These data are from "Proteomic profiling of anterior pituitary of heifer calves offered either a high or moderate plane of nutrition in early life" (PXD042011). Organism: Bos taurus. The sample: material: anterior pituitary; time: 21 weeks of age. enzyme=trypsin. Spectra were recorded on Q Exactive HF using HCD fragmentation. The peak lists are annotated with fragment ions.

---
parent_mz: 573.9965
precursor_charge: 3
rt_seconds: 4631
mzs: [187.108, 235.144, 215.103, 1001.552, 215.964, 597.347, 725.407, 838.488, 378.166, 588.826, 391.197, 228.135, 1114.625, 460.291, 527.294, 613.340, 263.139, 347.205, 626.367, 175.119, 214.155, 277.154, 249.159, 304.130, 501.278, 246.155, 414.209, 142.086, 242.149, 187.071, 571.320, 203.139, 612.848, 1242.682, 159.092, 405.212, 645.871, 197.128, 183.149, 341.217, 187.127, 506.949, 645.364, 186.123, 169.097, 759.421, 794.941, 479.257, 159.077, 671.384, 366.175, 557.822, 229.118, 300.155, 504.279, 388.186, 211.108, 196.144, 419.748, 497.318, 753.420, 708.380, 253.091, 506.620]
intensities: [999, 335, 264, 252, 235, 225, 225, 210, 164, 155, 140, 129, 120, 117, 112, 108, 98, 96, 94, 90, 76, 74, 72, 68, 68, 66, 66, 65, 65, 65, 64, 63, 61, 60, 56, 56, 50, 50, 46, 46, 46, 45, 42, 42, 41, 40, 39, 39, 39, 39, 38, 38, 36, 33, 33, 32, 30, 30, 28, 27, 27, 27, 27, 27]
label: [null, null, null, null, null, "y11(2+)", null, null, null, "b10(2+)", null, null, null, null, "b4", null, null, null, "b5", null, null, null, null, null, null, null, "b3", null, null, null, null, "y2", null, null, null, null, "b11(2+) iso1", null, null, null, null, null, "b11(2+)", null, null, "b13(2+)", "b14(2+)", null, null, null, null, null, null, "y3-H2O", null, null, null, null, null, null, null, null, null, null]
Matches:
  RQELVGKIDHILDAL - 90%
Calculated mass: 1718.9679 Da | Intensity explained: 15% | Organism: Bos taurus | Observed mass: 1718.968 Da